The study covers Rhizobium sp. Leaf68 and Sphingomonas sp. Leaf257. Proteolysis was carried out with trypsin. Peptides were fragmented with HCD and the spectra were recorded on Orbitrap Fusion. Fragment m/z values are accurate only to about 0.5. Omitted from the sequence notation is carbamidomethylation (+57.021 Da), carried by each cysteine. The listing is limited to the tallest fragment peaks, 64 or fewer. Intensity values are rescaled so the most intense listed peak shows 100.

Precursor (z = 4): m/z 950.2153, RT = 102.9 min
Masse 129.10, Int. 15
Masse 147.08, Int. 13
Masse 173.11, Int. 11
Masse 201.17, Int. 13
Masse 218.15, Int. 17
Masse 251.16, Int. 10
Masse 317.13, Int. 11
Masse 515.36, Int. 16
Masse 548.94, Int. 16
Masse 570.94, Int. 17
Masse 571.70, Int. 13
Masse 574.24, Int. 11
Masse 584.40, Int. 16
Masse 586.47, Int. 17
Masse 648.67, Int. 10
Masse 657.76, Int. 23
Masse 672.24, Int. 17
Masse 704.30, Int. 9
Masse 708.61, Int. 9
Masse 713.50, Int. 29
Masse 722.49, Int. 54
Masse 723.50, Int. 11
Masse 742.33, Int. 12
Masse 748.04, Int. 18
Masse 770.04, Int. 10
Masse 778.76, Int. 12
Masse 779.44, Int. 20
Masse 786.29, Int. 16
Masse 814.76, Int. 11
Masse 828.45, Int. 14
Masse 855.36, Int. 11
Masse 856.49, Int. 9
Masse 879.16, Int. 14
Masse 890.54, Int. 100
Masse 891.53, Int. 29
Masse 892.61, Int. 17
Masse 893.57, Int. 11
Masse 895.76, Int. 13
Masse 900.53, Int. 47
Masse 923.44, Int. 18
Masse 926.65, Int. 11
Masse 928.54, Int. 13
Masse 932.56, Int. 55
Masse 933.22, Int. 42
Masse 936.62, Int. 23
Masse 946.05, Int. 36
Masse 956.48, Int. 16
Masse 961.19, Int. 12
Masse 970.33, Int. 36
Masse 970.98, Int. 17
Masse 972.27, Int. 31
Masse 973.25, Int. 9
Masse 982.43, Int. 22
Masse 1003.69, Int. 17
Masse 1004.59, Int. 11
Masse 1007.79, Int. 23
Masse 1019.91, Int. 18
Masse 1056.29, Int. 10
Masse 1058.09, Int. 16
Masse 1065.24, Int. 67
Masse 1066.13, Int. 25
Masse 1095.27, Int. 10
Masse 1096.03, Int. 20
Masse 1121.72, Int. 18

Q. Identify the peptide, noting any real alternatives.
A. SLCEHDLTGTAEEILDAADKAGCTVHLPYDVVVAK (confidence 0.99)

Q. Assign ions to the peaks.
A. 129.10 = y_1-H2O | 147.08 = y_1 | 173.11 = a_2 | 201.17 = b_2 | 218.15 = y_2 | 317.13 = y_3 | 515.36 = y_5 | 570.94 = y_10(2+) | 657.76 = b_12(2+) | 672.24 = y_19(3+) | 722.49 = b_13(2+) | 742.33 = b_6 | 855.36 = b_7 | 879.16 = y_16(2+) | 890.54 = y_8 | 891.53 = y_8 iso1 | 895.76 = y_25(3+) | 928.54 = b_17(2+) | 932.56 = b_26(3+) | 936.62 = y_17(2+) | 946.05 = precursor-H2O(4+) | 956.48 = b_8 | 970.33 = b_27(3+) | 972.27 = y_18(2+) | 1003.69 = y_9 | 1004.59 = y_9 iso1 | 1007.79 = y_19(2+) | 1058.09 = y_30(3+) | 1065.24 = y_20(2+) | 1121.72 = y_21(2+)

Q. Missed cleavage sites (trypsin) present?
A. 1 (after K20).

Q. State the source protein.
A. Phosphoglycerate kinase (pgk, A0A7Y7QRY5, Sphingomonas sanguinis), residues 239 to 273.

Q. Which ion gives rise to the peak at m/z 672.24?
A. The peak at m/z 672.24 comes from y_19(3+), that is, the last 19 residues (AADKAGCTVHLPYDVVVAK), charge 3+.

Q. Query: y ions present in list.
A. y1, y2, y3, y5, y8, y9, y10, y16, y17, y18, y19, y20, y21, y25 and y30.